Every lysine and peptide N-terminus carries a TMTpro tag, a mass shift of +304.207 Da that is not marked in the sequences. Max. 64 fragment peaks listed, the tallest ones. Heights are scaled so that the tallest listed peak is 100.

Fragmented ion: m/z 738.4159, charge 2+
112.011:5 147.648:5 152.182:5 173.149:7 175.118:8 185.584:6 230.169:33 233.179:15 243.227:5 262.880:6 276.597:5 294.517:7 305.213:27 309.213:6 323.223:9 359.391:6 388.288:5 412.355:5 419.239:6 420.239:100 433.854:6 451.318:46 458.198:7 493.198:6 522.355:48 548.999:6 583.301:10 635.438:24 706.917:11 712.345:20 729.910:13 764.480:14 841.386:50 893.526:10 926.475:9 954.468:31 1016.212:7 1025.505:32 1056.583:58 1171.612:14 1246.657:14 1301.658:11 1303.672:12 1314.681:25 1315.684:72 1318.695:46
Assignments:
y1 +K 451.318
y2 +A 522.355
y3 +I 635.438
y4 +E 764.480
y5 +E 893.526
y6 +Y 1056.583
b1 +N[+0.9840] 420.239
b2 +Y 583.301
b3 +E 712.345
b4 +E 841.386
b5 +I 954.468
b6 +A 1025.505
a5 926.475
cleaved tag 305.213
Top hit: N[+0.9840]YEEIAK
Conf.: 99%
Mods: deamidation on N1
Molecular formula: C54[13C]14H108N10[15N]4O21
Monoisotopic mass: 1474.8165 Da
Explained intensity: 55%
From protein: Transmembrane emp24 domain-containing protein 10 (Tmed10, Q9D1D4)
Residues: 134-140
Protein's organism: Mus musculus
Neutral mass: 1474.817 Da

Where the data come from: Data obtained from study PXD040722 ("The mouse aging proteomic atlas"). Source species: Mus musculus. Conditions of this sample: strain: C57BL/6J; genotype: wild type; mixed in run: ages 6, 15, 24 and 30 months. Proteolysis was carried out with trypsin. MS instrument: Orbitrap Fusion Lumos.